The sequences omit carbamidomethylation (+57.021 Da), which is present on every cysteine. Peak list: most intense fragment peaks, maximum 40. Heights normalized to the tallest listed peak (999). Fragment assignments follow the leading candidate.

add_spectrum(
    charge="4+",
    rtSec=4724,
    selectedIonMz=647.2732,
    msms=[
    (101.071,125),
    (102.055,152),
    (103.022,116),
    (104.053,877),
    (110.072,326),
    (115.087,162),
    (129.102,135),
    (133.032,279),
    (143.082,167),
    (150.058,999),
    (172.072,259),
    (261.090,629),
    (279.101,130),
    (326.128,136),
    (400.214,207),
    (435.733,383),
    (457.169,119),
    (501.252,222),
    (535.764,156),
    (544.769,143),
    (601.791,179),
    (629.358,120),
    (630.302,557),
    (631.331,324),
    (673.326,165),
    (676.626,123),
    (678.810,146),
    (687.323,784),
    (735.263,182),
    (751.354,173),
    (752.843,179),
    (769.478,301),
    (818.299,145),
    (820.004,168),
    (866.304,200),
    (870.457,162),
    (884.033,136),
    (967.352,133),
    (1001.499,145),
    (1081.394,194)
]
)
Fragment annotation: imm(E) 102.06 | imm(M) 104.05 | imm(H) 110.07 | a2 115.09 | b2 143.08 | y1 150.06 | internal-NG 172.07 | y2-H2O 261.09 | y2 279.10 | internal-MGH 326.13 | b8^2+ 400.21 | b9^2+ 435.73 | internal-MGHM 457.17 | b10^2+ 501.25 | b11-H2O^2+ 535.76 | b11^2+ 544.77 | b12^2+ 601.79 | b13^2+ 630.30 | b6 631.33 | b14-NH3^2+ 678.81 | b14^2+ 687.32 | y6 735.26 | b15^2+ 752.84 | y7 866.30 | b9 870.46 | y8 967.35 | b10 1001.50 | y9 1081.39
Proposed peptide: AALTHHPAAMSNGNMNTMGHMMEM via the M+1 peak
Probability: 0.90
Backbone bonds with an ion: 15 of 23

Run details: Sample species: Homo sapiens. Recorded for this sample: strain: U2OS; material: cells; extract: SUMO-modified peptides enriched; method: Q Exactive HF, unfractionated; fraction: unfractionated. Spectra were acquired by HCD fragmentation.